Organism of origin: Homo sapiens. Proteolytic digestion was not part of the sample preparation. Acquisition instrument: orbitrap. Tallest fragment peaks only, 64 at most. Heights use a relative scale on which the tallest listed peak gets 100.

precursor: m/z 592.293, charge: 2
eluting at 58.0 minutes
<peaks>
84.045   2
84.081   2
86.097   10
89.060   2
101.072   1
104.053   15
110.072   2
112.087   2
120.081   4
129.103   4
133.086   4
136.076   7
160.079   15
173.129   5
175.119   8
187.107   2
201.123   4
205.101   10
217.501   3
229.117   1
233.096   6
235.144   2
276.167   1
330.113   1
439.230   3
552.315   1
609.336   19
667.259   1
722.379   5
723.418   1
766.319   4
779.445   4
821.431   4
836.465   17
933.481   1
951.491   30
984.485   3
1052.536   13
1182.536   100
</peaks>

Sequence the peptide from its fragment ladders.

The precursor appears at m/z 592.293 with charge 2+; its neutral mass is 1182.571 Da.

Start at 19.018 (water plus a proton) and follow the y series from the C-terminus:
y1 175.119: +156.101 = R
y2 276.167: +101.048 = T
y3 439.230: +163.063 = Y
y4 552.315: +113.085 = L/I
y5 609.336: +57.021 = G
y7 779.445: +170.109 = perhaps A + V, or G + L/I (order unknown)
y8 836.465: +57.020 = G
y9 951.491: +115.026 = D
y10 1052.536: +101.045 = T
Delta mass, final y ion to intact peptide (MH+): 131.04 = M

Reading, N- to C-terminus: MTDG[gap 170.109]GLYTR (unresolved stretches are given as masses). Read L as L or I.

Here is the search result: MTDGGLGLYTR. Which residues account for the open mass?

170.109: GL, 170.106 by calculation
Whole peptide: calculated 1182.570 Da, measured 1182.571.

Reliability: near certain
What each peak is: 86.097 (immonium L/I), 104.053 (immonium M), 112.087 (immonium R-NH3), 136.076 (immonium Y), 175.119 (y1), 205.101 (a2), 233.096 (b2), 276.167 (y2), 330.113 (b3-H2O), 439.230 (y3), 552.315 (y4), 609.336 (y5), 779.445 (y7), 836.465 (y8), 933.481 (y9-H2O), 951.491 (y9), 1052.536 (y10)